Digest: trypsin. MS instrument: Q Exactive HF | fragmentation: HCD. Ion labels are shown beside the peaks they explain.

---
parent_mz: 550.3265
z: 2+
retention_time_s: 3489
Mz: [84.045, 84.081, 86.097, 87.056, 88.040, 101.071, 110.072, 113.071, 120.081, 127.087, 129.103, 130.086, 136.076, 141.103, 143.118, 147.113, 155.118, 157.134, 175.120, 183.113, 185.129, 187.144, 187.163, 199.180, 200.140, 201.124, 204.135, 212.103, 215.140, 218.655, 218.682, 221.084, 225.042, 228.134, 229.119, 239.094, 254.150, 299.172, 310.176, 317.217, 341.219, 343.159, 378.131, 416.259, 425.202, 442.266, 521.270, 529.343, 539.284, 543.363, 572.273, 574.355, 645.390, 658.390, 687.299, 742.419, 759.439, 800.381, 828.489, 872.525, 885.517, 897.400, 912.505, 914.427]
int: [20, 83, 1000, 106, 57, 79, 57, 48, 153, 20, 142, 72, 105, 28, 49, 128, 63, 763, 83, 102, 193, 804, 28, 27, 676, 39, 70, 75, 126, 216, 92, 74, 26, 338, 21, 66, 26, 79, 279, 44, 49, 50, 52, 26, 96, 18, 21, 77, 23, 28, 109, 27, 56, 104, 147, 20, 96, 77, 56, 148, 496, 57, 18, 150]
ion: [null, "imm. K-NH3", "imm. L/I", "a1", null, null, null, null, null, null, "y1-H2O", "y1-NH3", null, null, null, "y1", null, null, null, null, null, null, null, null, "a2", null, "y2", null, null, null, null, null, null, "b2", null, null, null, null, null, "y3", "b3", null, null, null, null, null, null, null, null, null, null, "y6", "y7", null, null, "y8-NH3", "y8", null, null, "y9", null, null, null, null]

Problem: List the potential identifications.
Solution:
1) NILNAGSLLGK (99%)
Likely also present: ALNLDFDYK (2+), giving 185.13 (b2), 299.17 (b3), 310.18 (y2), 425.20 (y3), 572.27 (y4), 687.30 (y5), 800.38 (y6), 914.43 (y7)